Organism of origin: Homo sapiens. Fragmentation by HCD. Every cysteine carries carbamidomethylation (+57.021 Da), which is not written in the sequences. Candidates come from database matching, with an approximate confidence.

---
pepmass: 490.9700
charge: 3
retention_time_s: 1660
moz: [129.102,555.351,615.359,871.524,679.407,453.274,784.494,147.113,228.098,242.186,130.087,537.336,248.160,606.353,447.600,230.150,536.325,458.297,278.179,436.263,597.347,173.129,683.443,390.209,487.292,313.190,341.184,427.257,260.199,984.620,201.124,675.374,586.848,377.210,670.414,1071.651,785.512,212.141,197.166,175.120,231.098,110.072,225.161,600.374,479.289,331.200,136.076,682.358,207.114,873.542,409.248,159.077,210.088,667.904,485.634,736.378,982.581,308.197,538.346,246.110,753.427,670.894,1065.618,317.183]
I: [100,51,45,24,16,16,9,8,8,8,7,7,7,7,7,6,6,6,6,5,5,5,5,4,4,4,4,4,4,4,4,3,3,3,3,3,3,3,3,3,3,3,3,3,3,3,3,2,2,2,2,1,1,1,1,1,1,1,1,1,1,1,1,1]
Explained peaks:
147.11,y1
248.16,y2
458.30,y4
555.35,y5
278.18,y5 2+
683.44,y6
784.49,y7
871.52,y8
436.26,y8 2+
1071.65,y10
536.33,y10 2+
586.85,y11 2+
615.36,y12 2+
679.41,y13 2+
453.27,y13 3+
242.19,b2
487.29,b5
600.37,b6
129.10,y1-H2O
130.09,y1-NH3
230.15,y2-H2O
537.34,y5-H2O
427.26,y8-H2O 2+
606.35,y12-H2O 2+
670.89,y13-NH3 2+
225.16,b2-NH3
159.08,internal GT
173.13,internal SI-CO
201.12,internal SI
228.10,internal GTS-H2O
246.11,internal GTS
308.20,internal PPL
317.18,internal STK
409.25,internal PPLT
Top candidate: LKGTSISTKPPLTK
Confidence in the match: 0.99
Alternative assignments: -
Modified residues: none
Elemental formula: C66H119N17O20
Cleavages seen: 12 of 13
Organism: Homo sapiens
Order not fixed by the main ion series: P11-L12